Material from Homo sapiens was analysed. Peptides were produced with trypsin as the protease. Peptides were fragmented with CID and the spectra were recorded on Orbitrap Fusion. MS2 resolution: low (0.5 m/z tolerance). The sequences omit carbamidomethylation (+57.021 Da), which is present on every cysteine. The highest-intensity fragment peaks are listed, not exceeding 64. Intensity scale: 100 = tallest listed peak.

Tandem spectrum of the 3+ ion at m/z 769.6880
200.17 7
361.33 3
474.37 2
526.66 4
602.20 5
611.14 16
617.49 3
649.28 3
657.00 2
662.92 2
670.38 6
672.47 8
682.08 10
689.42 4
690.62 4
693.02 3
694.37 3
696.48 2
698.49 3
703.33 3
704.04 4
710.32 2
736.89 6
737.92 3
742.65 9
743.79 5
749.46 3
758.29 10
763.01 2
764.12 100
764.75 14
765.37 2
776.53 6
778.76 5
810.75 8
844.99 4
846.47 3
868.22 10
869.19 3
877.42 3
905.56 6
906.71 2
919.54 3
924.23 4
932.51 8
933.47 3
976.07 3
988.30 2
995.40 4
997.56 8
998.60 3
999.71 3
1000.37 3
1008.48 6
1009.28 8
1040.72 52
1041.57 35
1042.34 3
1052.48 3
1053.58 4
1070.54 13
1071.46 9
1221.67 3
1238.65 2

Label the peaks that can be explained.
361.33 = y3, 474.37 = y4, 689.42 = y6, 776.53 = y7, 905.56 = y8, 1052.48 = y9, 611.14 = y11^2, 704.04 = y13^2, 810.75 = y15^2, 868.22 = y16^2, 932.51 = y17^2, 1040.72 = y19^2, 672.47 = y6-17, 670.38 = b6-18, 1070.54 = b10-17, 200.17 = a2, 758.29 = y7-18 or b14-17^2, 764.12 = p-18^3, 906.71 = y8 iso1, 1071.46 = b10-17 iso1

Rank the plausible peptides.
QVSEEDGRGEPAM[+15.9949]ESSQIVSR
Match probability: 99%
Alternative assignments: none close

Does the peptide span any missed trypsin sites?
The missed-cleavage count is 1, with no cut after R8.

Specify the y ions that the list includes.
y3, y4, y6, y7, y8, y9, y11, y13, y15, y16, y17 and y19.

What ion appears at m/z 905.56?
Peak m/z 905.56 -> y8: the last 8 residues (ESSQIVSR), charge 1+.